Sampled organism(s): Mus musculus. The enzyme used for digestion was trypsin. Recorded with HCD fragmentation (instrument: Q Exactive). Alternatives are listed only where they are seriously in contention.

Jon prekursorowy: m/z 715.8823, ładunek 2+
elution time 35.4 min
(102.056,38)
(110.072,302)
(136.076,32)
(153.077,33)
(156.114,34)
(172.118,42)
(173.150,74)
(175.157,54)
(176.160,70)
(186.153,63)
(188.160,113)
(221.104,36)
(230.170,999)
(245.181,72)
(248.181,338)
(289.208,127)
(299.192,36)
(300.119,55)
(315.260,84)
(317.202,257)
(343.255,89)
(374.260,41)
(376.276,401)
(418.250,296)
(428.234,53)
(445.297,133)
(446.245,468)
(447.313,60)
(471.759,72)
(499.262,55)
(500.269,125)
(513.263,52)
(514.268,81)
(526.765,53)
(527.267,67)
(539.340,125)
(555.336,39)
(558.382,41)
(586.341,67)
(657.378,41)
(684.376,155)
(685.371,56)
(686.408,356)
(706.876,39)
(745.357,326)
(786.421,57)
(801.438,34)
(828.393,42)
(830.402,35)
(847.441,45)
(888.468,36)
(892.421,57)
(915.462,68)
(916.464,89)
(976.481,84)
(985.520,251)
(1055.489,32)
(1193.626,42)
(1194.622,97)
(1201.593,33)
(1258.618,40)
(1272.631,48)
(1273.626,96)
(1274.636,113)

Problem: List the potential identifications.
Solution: (tmt)-SEPSDFYK(tmt)
Confidence: almost certain, 99%
Competing matches: -

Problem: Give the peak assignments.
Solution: 230.170 -> intact tag | 446.245 -> b2 | 376.276 -> y1 | 686.408 -> y3 | 745.357 -> b5 | 418.250 -> a2 | 317.202 -> b1 | 985.520 -> y6 | 289.208 -> a1 | 539.340 -> y2 | 892.421 -> b6 | 300.119 -> int. PSD | 428.234 -> b2-H2O | 706.876 -> precursor-H2O++ | 102.056 -> immonium E | 888.468 -> y5 | 801.438 -> y4 | 136.076 -> immonium Y | 1055.489 -> b7